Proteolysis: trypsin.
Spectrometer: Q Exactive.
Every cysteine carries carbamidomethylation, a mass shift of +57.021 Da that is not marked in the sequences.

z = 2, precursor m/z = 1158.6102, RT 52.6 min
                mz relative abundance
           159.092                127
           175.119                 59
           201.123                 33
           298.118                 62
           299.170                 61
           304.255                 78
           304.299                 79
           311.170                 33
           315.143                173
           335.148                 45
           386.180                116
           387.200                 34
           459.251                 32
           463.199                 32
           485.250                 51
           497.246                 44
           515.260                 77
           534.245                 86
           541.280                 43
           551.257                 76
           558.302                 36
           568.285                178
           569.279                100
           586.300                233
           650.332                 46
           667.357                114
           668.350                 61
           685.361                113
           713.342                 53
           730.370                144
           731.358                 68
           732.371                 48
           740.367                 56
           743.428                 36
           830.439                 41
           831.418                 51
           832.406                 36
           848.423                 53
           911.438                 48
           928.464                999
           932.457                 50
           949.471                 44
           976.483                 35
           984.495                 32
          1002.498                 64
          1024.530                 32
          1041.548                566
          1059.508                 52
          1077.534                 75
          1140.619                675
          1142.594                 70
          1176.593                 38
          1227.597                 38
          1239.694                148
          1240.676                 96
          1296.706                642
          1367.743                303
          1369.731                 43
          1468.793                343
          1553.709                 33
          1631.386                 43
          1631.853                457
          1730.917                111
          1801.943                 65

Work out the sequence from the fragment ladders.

Precursor m/z = 1158.6102, charge = 2+, neutral mass = 2315.206 Da.

y ladder as read from the C-terminus, with water plus a proton (19.018) as the base:
y1 175.119: +156.101 = R
y2 335.148: +160.029 = C(+57.02)
y4 534.245: +199.097 = a gap (could be A + Q, in either order)
y6 730.370: +196.125 = a gap (could be P + V, in either order)
y7 831.418: +101.048 = T
y8 928.464: +97.046 = P
y9 1041.548: +113.084 = L/I
y10 1140.619: +99.071 = V
y11 1239.694: +99.075 = V
y12 1296.706: +57.012 = G
y13 1367.743: +71.037 = A
y14 1468.793: +101.050 = T
y15 1631.853: +163.060 = Y
y16 1730.917: +99.064 = V
y17 1801.943: +71.026 = A
End of the y ladder to MH+: 514.27 = a gap that this step does not resolve

b series, N-terminal residue first, counted from a proton (1.007):
b2 201.123: +200.116 = a gap (could be L/I + S, or T + V, in either order)
b3 387.200: +186.077 = W
b4 515.260: +128.060 = Q
b5 586.300: +71.040 = A
b6 685.361: +99.061 = V
b7 848.423: +163.062 = Y
b8 949.471: +101.048 = T
b(n) 1077.534: +128.063 = a gap (could be Q, or A + G, in either order)
b(n) 1176.593: +99.059 = V

These singly charged ions give only part of the sequence: [200.116 Da]WQAVYTAGVVLPT[196.125 Da][199.097 Da]CR. Any L could be I.

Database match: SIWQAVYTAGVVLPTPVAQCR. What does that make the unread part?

200.116 Da is SI, whose residues add up to 200.116.
196.125 Da is PV, whose residues add up to 196.121.
199.097 Da is AQ, whose residues add up to 199.096.
Whole peptide: calculated 2315.210 Da, measured 2315.206.

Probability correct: 0.99
What each peak is:
159.092 → imm(W)
175.119 → y1
201.123 → b2
299.170 → internal QAV
315.143 → internal WQ
335.148 → y2
386.180 → internal WQA
387.200 → b3
485.250 → internal WQAV
497.246 → b4-H2O
515.260 → b4
534.245 → y4
558.302 → a5
568.285 → b5-H2O
569.279 → b5-NH3
586.300 → b5
667.357 → b6-H2O
685.361 → b6
713.342 → y6-NH3
730.370 → y6
831.418 → y7
848.423 → b7
911.438 → y8-NH3
928.464 → y8
932.457 → b8-NH3
949.471 → b8
1002.498 → b9-H2O
1024.530 → y9-NH3
1041.548 → y9
1059.508 → b10-H2O
1077.534 → b10
1140.619 → y10
1176.593 → b11
1239.694 → y11
1296.706 → y12
1367.743 → y13
1468.793 → y14
1631.853 → y15
1730.917 → y16
1801.943 → y17